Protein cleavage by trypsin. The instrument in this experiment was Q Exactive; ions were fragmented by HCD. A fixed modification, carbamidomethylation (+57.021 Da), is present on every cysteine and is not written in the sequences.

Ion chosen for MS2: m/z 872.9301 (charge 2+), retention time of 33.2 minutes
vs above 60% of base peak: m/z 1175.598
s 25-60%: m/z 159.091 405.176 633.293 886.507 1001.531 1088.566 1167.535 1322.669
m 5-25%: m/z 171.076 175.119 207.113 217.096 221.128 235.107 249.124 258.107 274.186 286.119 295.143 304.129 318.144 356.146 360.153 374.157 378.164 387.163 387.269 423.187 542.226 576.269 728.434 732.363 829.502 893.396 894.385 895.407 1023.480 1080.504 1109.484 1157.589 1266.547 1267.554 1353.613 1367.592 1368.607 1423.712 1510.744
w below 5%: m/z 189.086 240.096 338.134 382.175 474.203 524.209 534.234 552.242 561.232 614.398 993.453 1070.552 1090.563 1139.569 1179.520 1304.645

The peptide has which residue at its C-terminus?
R (arginine).

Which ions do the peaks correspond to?
y1+ +R at 175.119, y2+ +V at 274.186, y3+ +I at 387.269, y5+ +NL at 614.398, y6+ +N at 728.434, y8+ +GT at 886.507, y9+ +D at 1001.531, y10+ +S at 1088.566, y11+ +S at 1175.598, y12+ +F at 1322.669, y13+ +T at 1423.712, y14+ +S at 1510.744, b2+ +FS at 235.107, b4+ +ST at 423.187, y10-H2O+ at 1070.552, y11-H2O+ at 1157.589, y12-H2O+ at 1304.645, b2-H2O+ at 217.096, b3-H2O+ at 304.129, b4-H2O+ at 405.176, b5-H2O+ at 552.242, a2+ at 207.113, int(ST-H2O) at 171.076, int(ST) at 189.086, int(TF-CO) at 221.128, int(TF) at 249.124, int(GTNN) at 387.163

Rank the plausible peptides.
#1 FSSTFSSDGTNNLIVR (prob. 99%)

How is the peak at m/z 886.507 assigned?
Ion: y8+. m/z: 886.507. Corresponds to the last 8 residues (GTNNLIVR), charge 1+.